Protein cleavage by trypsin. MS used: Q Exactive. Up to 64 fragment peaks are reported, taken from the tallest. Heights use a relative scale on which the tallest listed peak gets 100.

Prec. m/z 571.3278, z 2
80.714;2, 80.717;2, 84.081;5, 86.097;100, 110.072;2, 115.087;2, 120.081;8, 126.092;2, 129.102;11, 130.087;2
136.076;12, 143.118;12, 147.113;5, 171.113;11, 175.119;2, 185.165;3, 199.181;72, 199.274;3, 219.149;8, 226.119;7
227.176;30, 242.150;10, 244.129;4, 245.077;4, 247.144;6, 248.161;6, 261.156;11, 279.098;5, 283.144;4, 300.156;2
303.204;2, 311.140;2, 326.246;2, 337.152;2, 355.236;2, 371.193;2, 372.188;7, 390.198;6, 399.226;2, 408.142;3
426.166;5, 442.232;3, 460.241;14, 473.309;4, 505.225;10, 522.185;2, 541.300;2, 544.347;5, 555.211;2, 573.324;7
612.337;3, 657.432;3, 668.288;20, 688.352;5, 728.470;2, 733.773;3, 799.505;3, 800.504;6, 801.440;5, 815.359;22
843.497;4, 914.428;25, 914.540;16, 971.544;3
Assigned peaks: y1 +K 147.113, y2 +T 248.161, y4 +PD 460.241, y5 +L 573.324, y6 +D 688.352, y7 +L 801.440, y9 +AV 971.544, b2 +AV 171.113, b3 +A 242.150, y1-H2O 129.102, y1-NH3 130.087, y4-H2O 442.232, a2 143.118, internal AVLD 399.226, immonium K-NH3 84.081, immonium L/I 86.097
Peptide candidates:
1) AVAVLDLPDTK | 99%
Modifications: none | Calculated monoisotopic mass: 1140.6390 Da | Bond coverage: 8 of 10 | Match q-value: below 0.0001 | Residues whose order the peaks leave open: A1-V2, P8-D9
Another precursor seems to contribute: LIVFYDENK, charge 2, m/z 570.80; its peaks: b2 227.176, y2 261.156, b3 326.246, y3 390.198, b4 473.309, y4 505.225, y5 668.288, y6 815.359, y7 914.428